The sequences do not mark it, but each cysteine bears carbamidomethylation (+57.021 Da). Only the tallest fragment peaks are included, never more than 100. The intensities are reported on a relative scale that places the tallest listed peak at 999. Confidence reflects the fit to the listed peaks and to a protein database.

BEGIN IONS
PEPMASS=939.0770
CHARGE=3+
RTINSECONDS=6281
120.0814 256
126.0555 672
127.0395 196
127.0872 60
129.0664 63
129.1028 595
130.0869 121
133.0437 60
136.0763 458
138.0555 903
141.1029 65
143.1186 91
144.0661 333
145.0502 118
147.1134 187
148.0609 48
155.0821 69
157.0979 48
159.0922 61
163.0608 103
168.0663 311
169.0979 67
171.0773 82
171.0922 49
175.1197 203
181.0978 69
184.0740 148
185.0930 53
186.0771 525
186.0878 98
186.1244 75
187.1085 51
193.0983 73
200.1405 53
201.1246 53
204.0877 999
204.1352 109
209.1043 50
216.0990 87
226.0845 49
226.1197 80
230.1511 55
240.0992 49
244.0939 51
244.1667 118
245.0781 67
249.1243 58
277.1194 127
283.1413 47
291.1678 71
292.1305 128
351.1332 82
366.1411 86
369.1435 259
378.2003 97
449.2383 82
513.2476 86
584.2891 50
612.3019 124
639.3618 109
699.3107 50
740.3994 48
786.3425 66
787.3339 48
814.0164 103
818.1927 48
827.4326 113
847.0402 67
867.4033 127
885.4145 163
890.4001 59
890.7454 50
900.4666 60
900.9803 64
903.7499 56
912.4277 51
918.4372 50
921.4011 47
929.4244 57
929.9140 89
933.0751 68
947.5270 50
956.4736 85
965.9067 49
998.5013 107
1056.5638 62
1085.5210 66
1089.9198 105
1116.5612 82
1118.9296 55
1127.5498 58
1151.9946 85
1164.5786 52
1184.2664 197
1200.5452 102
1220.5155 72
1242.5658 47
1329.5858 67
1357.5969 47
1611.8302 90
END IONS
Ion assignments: y_1-H2O = 129.10; immonium Y = 136.08; immonium F = 120.08; y_1 = 147.11; b_8 = 885.41; b_2 = 277.12; b_8-H2O = 867.40; y_6 = 612.30; y_1-NH3 = 130.09; y_8 = 827.43; y_2 = 204.14; b_9 = 998.50; y_22³⁺ = 814.02; y_11 = 1200.55; y_4 = 378.20; b_4 = 513.25; y_9 = 956.47; y_21²⁺ = 1151.99; y_5 = 449.24; y_2-H2O = 186.12; y_22²⁺ = 1220.52; y_3 = 291.17; precursor-H2O³⁺ = 933.08; y_23³⁺ = 847.04; y_12 = 1329.59; y_10 = 1085.52; b_7 = 786.34; a_2 = 249.12; b_10 = 1127.55; y_2-NH3 = 187.11; b_5 = 584.29; b_6 = 699.31; y_17²⁺ = 965.91; y_14²⁺ = 787.33; y_7 = 740.40; b_11 = 1242.57; b_12 = 1357.60
Top candidate: FEVHADSVLEDDEEDEESKYASSGK
Confidence in the match: 99%
Precursor mass error: +3.5 ppm
Intensity explained: 33%
Backbone bonds with an ion: 23 of 24
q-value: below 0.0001
Taxon: Bombyx mori
Precursor neutral mass: 2814.209 Da
Stretches of unproven order: F1-E2

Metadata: Species: Bombyx mori. The study characterises the N-glycome and N-glycoproteome of the silkworm Bombyx mori larvae and pupae, including virus-susceptible and virus-resistant strains, and finds glucuronylated and phosphorylcholine-modified glycans. The deposited run is a HILIC-enriched tryptic glycopeptide sample used to identify which proteins carry these glycans. Recorded for this sample: extract: HILIC glycopeptide enrichment, trypsin in-solution digest. The proteins underwent trypsin digestion. Recorded with HCD fragmentation (instrument: Q Exactive HF).